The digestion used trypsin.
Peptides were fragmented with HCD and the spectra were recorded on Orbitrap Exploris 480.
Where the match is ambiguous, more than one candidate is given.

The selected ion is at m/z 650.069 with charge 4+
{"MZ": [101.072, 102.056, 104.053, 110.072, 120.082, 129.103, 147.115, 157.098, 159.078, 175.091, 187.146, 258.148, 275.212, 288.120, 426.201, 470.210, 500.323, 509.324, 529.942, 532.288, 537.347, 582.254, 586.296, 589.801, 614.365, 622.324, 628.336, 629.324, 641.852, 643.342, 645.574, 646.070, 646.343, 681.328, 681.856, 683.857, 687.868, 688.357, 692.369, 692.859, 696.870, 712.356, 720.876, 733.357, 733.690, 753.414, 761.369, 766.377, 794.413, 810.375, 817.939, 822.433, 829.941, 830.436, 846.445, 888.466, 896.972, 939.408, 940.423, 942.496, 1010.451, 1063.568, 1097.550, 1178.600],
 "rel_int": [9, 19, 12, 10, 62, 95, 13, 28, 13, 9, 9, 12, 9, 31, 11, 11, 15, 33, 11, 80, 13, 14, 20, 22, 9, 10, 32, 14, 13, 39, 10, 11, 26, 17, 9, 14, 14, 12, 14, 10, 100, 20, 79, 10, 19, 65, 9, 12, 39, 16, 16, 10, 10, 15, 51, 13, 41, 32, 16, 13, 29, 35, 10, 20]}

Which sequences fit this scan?
TDVHEVEEAFGQGQKGSSAMPHKK - confident, 99%

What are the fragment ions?
immonium Q 101.072, immonium E 102.056, immonium M 104.053, immonium H 110.072, immonium F 120.082, y1-H2O 129.103, y1 147.115, y2 275.212, b8++ 470.210, y4 509.324, y15+++ 529.942, b5 582.254, y12++ 628.336, precursor-H2O++++ 645.574, b6 681.328, y13-NH3++ 683.857, y13++ 692.369, y14-NH3++ 712.356, y14++ 720.876, y21+++ 761.369, y15++ 794.413, b7 810.375, y16++ 829.941, y16++ iso1 830.436, b8 939.408, y9 942.496, b9 1010.451
Likely co-fragmented peptide: GVTGEITIDPNTHNPQKK, charge 3, m/z 650.34; its peaks: b2 157.098, b3 258.148, y4 500.323, y5 614.365, y9 1063.568, b11 1097.550, y10 1178.600